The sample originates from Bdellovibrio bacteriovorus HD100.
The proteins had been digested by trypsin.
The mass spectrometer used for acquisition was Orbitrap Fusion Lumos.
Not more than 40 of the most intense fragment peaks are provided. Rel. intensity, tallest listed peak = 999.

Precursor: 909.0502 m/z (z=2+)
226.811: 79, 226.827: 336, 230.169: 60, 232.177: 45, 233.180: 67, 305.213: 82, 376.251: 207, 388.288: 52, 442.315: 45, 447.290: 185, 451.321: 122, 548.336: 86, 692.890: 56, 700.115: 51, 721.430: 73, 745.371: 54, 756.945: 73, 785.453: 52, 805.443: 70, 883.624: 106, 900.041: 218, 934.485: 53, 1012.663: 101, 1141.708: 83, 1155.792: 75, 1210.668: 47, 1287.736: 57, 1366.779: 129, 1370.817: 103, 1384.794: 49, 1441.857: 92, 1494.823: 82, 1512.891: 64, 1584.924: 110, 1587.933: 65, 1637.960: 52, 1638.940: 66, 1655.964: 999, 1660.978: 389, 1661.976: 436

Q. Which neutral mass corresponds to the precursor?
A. Applying (m/z − 1.00728) × 2 yields 1816.086 Da.

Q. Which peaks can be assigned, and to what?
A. {"451.321": "y1", "883.624": "y2", "1012.663": "y3", "1141.708": "y4", "1370.817": "y6", "1441.857": "y7", "721.430": "y7(2+)", "376.251": "b1", "447.290": "b2", "548.336": "b3", "805.443": "b5", "934.485": "b6", "1366.779": "b7", "900.041": "parent-H2O(2+)", "305.213": "tag ion"}

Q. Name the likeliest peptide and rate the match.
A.
1. (tmtpro)-AATQEEK(tmtpro)K(tmtpro) [99%]

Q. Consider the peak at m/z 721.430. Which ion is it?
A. m/z 721.430 is assigned as y7(2+), that is, the last 7 residues (ATQEEKK), charge 2+.